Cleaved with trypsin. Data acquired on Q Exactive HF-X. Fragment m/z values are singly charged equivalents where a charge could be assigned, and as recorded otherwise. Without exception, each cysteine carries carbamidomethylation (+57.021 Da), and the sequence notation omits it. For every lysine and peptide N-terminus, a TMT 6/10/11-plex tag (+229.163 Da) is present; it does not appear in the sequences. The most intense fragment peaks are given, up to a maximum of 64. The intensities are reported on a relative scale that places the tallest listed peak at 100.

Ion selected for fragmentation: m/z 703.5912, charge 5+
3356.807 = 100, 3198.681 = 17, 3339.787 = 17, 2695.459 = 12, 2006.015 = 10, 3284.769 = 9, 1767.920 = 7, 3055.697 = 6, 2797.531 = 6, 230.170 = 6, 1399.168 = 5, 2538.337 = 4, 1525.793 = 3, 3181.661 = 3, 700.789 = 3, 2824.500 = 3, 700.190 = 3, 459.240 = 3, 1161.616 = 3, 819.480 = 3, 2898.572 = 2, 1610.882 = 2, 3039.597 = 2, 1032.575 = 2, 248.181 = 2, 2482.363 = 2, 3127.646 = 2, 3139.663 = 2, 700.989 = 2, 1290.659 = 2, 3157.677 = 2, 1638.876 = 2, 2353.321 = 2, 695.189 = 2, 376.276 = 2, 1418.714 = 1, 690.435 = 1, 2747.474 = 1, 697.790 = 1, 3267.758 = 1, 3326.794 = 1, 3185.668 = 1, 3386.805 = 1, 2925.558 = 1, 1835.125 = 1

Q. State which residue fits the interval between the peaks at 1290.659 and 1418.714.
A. Here the gap is 128.055, a match for glutamine (Q) with its residue mass of 128.059.

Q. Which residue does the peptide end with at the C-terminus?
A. Residue: lysine (K).

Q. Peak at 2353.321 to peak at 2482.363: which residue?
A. The observed gap, 129.042, agrees with the residue mass of glutamate (E), 129.043.

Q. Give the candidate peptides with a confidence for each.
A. NDKSEEEQSSSSVKKDETNVK
Chance of being right: 99%
Other possibilities: nothing close

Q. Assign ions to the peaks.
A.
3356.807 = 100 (unknown), 3198.681 = 17 (unknown), 3339.787 = 17 (unknown), 2695.459 = 12 (b16), 2006.015 = 10 (unknown), 3284.769 = 9 (unknown), 1767.920 = 7 (unknown), 3055.697 = 6 (y19), 2797.531 = 6 (unknown), 230.170 = 6 (whole tag), 1399.168 = 5 (unknown), 2538.337 = 4 (unknown), 1525.793 = 3 (unknown), 3181.661 = 3 (unknown), 700.789 = 3 (unknown), 2824.500 = 3 (b17), 700.190 = 3 (p-NH3 5+), 459.240 = 3 (b2), 1161.616 = 3 (b6), 819.480 = 3 (y5), 2898.572 = 2 (unknown), 1610.882 = 2 (unknown), 3039.597 = 2 (b19), 1032.575 = 2 (b5), 248.181 = 2 (unknown), 2482.363 = 2 (y16), 3127.646 = 2 (unknown), 3139.663 = 2 (unknown), 700.989 = 2 (unknown), 1290.659 = 2 (b7), 3157.677 = 2 (unknown), 1638.876 = 2 (unknown), 2353.321 = 2 (y15), 695.189 = 2 (unknown), 376.276 = 2 (y1), 1418.714 = 1 (b8), 690.435 = 1 (y4), 2747.474 = 1 (unknown), 697.790 = 1 (unknown), 3267.758 = 1 (unknown), 3326.794 = 1 (unknown), 3185.668 = 1 (unknown), 3386.805 = 1 (unknown), 2925.558 = 1 (b18), 1835.125 = 1 (y10)

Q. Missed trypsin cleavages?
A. 3, after K3, K14 and K15.